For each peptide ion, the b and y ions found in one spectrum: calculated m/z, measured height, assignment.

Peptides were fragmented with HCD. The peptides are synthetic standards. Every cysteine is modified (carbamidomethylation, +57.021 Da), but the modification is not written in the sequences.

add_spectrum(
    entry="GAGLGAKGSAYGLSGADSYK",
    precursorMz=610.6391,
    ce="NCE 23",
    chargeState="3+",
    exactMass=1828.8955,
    mz=[129.066,186.087,299.171,310.176,356.193,364.167,385.711,397.208,420.709,427.230,449.219,467.243,495.754,512.235,530.751,552.296,555.325,583.272,595.812,640.294,699.378,727.326,737.862,766.373,770.416,822.915,840.410,842.402,851.426,897.431,933.479,990.500,1060.495,1103.584],
    intensity=[3.0,5.0,8.0,2.0,2.0,12.0,2.0,4.0,6.0,2.0,3.0,3.0,13.0,4.0,9.0,13.0,2.0,8.0,15.0,53.0,2.0,100.0,3.0,42.0,22.0,3.0,10.0,3.0,19.0,26.0,15.0,42.0,3.0,5.0],
    ann=["b2","b3","b4","y2","b5","y7^2+","b10^2+","y3","y8^2+","b6","y9^2+","b11^2+","b12^2+","y4","y10^2+","b13^2+","b7","y5","b14^2+","y6","b9","y7","y15^2+","y16^2+","b10","y17^2+","y8","b19^2+","y18^2+","y9","b11","b12","y10","b13"]
)

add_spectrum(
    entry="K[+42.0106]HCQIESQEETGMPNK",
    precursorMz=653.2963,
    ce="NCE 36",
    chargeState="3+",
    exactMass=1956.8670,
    mz=[147.113,261.156,298.634,308.172,358.208,419.697,463.213,468.202,489.249,546.270,596.261,647.318,709.345,776.361,838.388,905.403,906.388,925.420,1053.478],
    intensity=[13.0,17.0,5.0,35.0,100.0,5.0,3.0,15.0,11.0,15.0,54.0,21.0,37.0,15.0,24.0,17.0,3.0,4.0,10.0],
    ann=["y1","y2","b4^2+","b2","y3","b6^2+","b7^2+","b3","y4","y5","b4","y6","b5","y7","b6","y8","b15^2+","b7","b8"]
)

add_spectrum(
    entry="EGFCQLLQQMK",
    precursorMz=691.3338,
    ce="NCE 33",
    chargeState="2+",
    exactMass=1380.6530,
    mz=[147.113,187.071,278.153,334.140,406.212,494.170,524.768,534.270,622.229,647.354,735.313,760.439,888.497,1048.528,1195.596],
    intensity=[49.0,27.0,34.0,9.0,43.0,10.0,10.0,49.0,4.0,100.0,8.0,80.0,46.0,43.0,6.0],
    ann=["y1","b2","y2","b3","y3","b4","y8^2+","y4","b5","y5","b6","y6","y7","y8","y9"]
)

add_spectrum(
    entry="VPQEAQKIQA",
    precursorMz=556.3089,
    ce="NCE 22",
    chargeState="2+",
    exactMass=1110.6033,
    mz=[218.114,458.248,506.775,511.785,894.504,915.489],
    intensity=[20.0,10.0,100.0,30.0,20.0,10.0],
    ann=["y2","y8^2+","y9^2+","b9^2+","b8","y8"]
)

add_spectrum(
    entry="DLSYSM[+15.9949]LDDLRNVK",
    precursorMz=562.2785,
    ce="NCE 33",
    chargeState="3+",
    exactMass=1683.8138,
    mz=[147.113,229.118,246.181,315.208,316.150,360.224,372.722,430.235,486.777,516.325,560.295,603.811,629.409,685.343,728.859,744.436,859.463,972.547,1119.583,1206.615],
    intensity=[27.0,71.0,7.0,20.0,15.0,6.0,6.0,4.0,10.0,9.0,22.0,85.0,30.0,36.0,100.0,20.0,27.0,24.0,5.0,9.0],
    ann=["y1","b2","y2","y5^2+","b3","y3","y6^2+","y7^2+","y8^2+","y4","y9^2+","y10^2+","y5","y11^2+","y12^2+","y6","y7","y8","y9","y10"]
)

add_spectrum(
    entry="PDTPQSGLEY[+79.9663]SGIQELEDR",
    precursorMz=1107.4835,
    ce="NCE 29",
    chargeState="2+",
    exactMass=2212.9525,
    mz=[175.119,290.146,314.135,419.188,532.273,539.246,626.278,661.315,789.374,796.384,902.458,950.920,959.479,1001.444,1046.511,1168.456,1289.541,1418.583,1531.668,1588.689,1675.721],
    intensity=[15.0,8.0,14.0,10.0,13.0,5.0,3.0,9.0,14.0,5.0,4.0,100.0,10.0,26.0,25.0,5.0,14.0,13.0,5.0,19.0,21.0],
    ann=["y1","y2","b3","y3","y4","b5","b6","y5","y6","b8","y7","y16^2+","y8","y17^2+","y9","b10","y10","y11","y12","y13","y14"]
)

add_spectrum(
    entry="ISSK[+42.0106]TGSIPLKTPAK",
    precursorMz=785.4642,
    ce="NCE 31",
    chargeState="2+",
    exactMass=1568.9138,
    mz=[147.113,201.123,218.150,315.203,416.250,458.261,544.345,641.890,676.893,685.406,728.922,754.482,867.566,954.598,1011.620,1112.667,1255.726],
    intensity=[12.0,5.0,3.0,53.0,22.0,3.0,7.0,6.0,6.0,27.0,24.0,100.0,7.0,7.0,52.0,62.0,7.0],
    ann=["y1","b2","y2","y3","y4","b4","y5","y12^2+","b13^2+","y13^2+","y14^2+","y7","y8","y9","y10","y11","b12"]
)

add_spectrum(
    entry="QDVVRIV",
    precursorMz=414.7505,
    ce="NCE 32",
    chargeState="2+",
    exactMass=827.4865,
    mz=[118.086,231.170,244.093,293.208,299.669,343.161,356.211,387.271,486.340,585.408,598.331,700.435,711.415],
    intensity=[7.0,5.0,7.0,2.0,10.0,2.0,32.0,65.0,100.0,62.0,1.0,28.0,1.0],
    ann=["y1","y2","b2","y5^2+","b5^2+","b3","b6^2+","y3","y4","y5","b5","y6","b6"]
)

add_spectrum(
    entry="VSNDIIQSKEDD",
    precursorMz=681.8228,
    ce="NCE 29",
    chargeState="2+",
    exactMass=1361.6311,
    mz=[134.045,187.108,249.072,301.151,416.178,506.209,529.262,593.241,642.346,721.300,834.384,947.468,1062.495,1114.574,1176.538,1263.570],
    intensity=[14.0,31.0,15.0,10.0,67.0,22.0,29.0,73.0,10.0,56.0,100.0,25.0,18.0,6.0,22.0,21.0],
    ann=["y1","b2","y2","b3","b4","y4","b5","y5","b6","y6","y7","y8","y9","b10","y10","y11"]
)

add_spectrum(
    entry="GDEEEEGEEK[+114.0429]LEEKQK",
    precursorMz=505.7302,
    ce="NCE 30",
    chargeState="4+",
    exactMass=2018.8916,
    mz=[147.113,173.056,266.658,275.171,302.098,331.179,387.721,403.266,425.558,431.141,444.565,487.579,508.790,530.593,532.309,560.183,573.312,573.607,625.269,637.833,661.352,666.344,730.865,774.436,795.386,859.908,1016.573],
    intensity=[8.0,40.0,4.0,7.0,8.0,2.0,7.0,9.0,4.0,4.0,11.0,2.0,20.0,2.0,11.0,4.0,34.0,3.0,2.0,20.0,15.0,100.0,38.0,11.0,26.0,4.0,2.0],
    ann=["y1","b2","y4^2+","y2","b3","y5^2+","y6^2+","y3","y9^3+","b4","y10^3+","y11^3+","y7^2+","y12^3+","y4","b5","y8^2+","y13^3+","b15^3+","y9^2+","y5","y10^2+","y11^2+","y6","y12^2+","y13^2+","y7"]
)

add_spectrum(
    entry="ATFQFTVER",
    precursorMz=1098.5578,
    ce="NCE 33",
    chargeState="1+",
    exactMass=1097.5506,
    mz=[175.119,304.162,403.230,448.219,504.278,595.287,651.346,696.335,779.405,795.404,926.473],
    intensity=[100.0,15.0,10.0,36.0,14.0,13.0,18.0,15.0,7.0,7.0,10.0],
    ann=["y1","y2","y3","b4","y4","b5","y5","b6","y6","b7","y7"]
)

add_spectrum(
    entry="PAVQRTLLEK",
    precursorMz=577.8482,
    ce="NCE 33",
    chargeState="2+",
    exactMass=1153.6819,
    mz=[147.113,169.097,268.166,276.155,327.190,383.732,389.239,396.224,440.274,493.803,502.324,504.795,529.322,552.325,603.371,653.373,759.472,766.457,879.541,887.531,986.599,1008.584,1057.636],
    intensity=[83.0,81.0,15.0,43.0,19.0,39.0,26.0,7.0,24.0,27.0,7.0,20.0,24.0,14.0,7.0,19.0,21.0,67.0,100.0,47.0,76.0,94.0,79.0],
    ann=["y1","b2","b3","y2","b6^2+","b7^2+","y3","b4","b8^2+","y8^2+","y4","b9^2+","y9^2+","b5","y5","b6","y6","b7","b8","y7","y8","b9","y9"]
)